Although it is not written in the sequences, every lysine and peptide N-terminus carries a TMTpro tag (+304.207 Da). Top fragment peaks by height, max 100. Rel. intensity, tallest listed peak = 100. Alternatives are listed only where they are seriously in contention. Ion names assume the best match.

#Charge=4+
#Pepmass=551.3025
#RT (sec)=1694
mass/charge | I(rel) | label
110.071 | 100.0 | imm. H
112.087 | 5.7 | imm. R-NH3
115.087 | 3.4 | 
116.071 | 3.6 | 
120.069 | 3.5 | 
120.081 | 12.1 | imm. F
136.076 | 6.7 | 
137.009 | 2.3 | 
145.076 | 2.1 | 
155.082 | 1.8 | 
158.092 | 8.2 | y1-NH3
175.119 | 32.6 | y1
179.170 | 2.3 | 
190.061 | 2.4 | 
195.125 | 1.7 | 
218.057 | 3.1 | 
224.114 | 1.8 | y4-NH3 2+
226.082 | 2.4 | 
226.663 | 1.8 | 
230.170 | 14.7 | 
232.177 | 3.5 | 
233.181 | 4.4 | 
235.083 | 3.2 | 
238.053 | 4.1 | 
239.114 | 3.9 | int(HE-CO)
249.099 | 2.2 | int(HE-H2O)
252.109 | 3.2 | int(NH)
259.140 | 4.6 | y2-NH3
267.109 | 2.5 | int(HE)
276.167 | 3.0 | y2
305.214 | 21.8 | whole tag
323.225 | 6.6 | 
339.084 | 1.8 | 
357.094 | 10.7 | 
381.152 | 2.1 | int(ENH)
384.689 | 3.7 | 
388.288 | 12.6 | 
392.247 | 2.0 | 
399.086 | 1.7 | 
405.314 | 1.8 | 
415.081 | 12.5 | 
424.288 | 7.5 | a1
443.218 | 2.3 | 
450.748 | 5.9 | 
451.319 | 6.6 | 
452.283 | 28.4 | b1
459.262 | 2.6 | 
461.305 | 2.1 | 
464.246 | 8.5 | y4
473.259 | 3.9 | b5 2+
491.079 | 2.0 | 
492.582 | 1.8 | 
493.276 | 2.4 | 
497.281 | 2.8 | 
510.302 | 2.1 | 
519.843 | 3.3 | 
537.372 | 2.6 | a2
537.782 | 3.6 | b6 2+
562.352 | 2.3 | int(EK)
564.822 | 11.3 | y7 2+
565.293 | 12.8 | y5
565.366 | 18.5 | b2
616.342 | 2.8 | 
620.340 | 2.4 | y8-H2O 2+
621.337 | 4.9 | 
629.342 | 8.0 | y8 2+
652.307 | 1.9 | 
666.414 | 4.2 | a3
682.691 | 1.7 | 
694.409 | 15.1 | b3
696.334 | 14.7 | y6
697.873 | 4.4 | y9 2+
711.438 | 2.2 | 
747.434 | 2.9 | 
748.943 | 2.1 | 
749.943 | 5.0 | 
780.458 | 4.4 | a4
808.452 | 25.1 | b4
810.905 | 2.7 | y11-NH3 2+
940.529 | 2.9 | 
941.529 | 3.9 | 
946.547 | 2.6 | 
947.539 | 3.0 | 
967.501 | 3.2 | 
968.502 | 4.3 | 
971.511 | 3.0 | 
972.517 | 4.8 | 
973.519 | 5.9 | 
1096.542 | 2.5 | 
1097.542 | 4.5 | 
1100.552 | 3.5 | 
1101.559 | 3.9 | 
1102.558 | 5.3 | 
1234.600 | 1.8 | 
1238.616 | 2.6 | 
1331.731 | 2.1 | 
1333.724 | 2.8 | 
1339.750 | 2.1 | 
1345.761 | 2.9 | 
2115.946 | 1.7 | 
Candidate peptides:
1. FLENHEKMTSTTR (99%)
Theoretical neutral mass: 2201.1760 Da | Mass error: +2.2 ppm | Cleavages seen: 11 of 12 | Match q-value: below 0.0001 | Protein's organism: Homo sapiens | Residues the ladder does not order: S10-T11

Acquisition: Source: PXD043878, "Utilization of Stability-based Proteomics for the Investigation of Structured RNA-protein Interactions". The sample is from Homo sapiens. Sample details: strain: LNCaP; material: nuclear lysate. Enzymatic digestion was performed using trypsin. The peptide ions were fragmented by HCD; the mass spectrometer was Orbitrap Exploris 480.